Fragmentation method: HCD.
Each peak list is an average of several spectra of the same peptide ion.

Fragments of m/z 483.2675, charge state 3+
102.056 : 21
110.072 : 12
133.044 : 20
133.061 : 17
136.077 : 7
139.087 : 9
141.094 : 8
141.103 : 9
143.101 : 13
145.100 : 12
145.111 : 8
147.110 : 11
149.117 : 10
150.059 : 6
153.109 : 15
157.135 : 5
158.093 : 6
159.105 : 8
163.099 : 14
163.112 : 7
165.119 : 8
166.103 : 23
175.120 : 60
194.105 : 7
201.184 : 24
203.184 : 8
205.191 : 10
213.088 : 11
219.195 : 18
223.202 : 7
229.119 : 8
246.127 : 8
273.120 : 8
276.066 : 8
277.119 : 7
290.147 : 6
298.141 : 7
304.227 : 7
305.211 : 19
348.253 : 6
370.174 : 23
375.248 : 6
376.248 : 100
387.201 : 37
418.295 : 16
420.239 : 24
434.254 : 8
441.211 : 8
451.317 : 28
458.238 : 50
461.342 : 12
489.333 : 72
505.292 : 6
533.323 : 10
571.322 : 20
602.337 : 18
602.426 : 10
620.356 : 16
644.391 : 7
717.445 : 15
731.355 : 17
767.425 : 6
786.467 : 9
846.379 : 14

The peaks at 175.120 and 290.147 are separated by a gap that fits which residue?
The spacing of 115.027 matches aspartate (D), whose residue mass is 115.027.

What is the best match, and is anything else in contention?
(+304.21)-ALIDC(+57.02)LAPDR
Confidence: almost certain

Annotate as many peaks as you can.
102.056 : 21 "n/a"
110.072 : 12 "n/a"
133.044 : 20 "imm C(cam)"
133.061 : 17 "n/a"
136.077 : 7 "n/a"
139.087 : 9 "n/a"
141.094 : 8 "n/a"
141.103 : 9 "n/a"
143.101 : 13 "n/a"
145.100 : 12 "n/a"
145.111 : 8 "n/a"
147.110 : 11 "n/a"
149.117 : 10 "n/a"
150.059 : 6 "n/a"
153.109 : 15 "n/a"
157.135 : 5 "n/a"
158.093 : 6 "y1-17"
159.105 : 8 "n/a"
163.099 : 14 "n/a"
163.112 : 7 "n/a"
165.119 : 8 "n/a"
166.103 : 23 "n/a"
175.120 : 60 "y1"
194.105 : 7 "y3(2+)"
201.184 : 24 "n/a"
203.184 : 8 "n/a"
205.191 : 10 "n/a"
213.088 : 11 "int PD"
219.195 : 18 "n/a"
223.202 : 7 "n/a"
229.119 : 8 "int ID"
246.127 : 8 "n/a"
273.120 : 8 "y2-17"
276.066 : 8 "int DC(+57.02)"
277.119 : 7 "n/a"
290.147 : 6 "y2"
298.141 : 7 "n/a"
304.227 : 7 "n/a"
305.211 : 19 "intact tag"
348.253 : 6 "a1"
370.174 : 23 "y3-17"
375.248 : 6 "n/a"
376.248 : 100 "b1"
387.201 : 37 "y3"
418.295 : 16 "n/a"
420.239 : 24 "n/a"
434.254 : 8 "n/a"
441.211 : 8 "y4-17"
451.317 : 28 "n/a"
458.238 : 50 "y4"
461.342 : 12 "a2"
489.333 : 72 "b2"
505.292 : 6 "n/a"
533.323 : 10 "n/a"
571.322 : 20 "y5"
602.337 : 18 "n/a"
602.426 : 10 "b3"
620.356 : 16 "n/a"
644.391 : 7 "n/a"
717.445 : 15 "b4"
731.355 : 17 "y6"
767.425 : 6 "n/a"
786.467 : 9 "n/a"
846.379 : 14 "y7"